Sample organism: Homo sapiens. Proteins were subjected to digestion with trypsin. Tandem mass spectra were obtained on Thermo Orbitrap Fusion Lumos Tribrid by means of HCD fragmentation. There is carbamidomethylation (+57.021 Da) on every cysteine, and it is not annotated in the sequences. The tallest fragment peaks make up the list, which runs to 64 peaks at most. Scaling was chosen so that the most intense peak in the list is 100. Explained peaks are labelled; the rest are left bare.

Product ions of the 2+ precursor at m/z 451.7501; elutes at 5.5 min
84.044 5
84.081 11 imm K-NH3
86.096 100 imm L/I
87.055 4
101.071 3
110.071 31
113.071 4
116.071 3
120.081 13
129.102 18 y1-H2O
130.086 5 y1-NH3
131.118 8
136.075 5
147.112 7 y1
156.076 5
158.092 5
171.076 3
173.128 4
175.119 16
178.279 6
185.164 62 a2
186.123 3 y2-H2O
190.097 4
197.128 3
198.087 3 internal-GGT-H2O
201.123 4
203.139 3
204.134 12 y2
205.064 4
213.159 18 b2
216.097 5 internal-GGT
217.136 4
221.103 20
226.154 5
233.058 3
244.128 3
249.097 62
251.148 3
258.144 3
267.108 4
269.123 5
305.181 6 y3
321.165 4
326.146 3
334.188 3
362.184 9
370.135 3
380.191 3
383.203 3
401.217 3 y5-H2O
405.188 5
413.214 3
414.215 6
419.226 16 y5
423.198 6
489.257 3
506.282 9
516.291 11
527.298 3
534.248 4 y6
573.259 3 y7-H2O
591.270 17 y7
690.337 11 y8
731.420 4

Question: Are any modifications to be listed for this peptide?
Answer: No, none to report.

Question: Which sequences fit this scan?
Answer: VLVGDGGTGK (confident)

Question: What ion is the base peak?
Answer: Ion: imm L/I. m/z: 86.096. Corresponds to the immonium ion of leucine or isoleucine.

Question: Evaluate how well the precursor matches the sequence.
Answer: We calculate m/z 451.7507, so the error is -1.4 ppm.

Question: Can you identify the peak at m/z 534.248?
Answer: Peak at m/z 534.248, assigned y6: the last 6 residues (DGGTGK), charge 1+.

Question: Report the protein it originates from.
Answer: GTP-binding nuclear protein Ran (RAN, P62826), residues 14 to 23.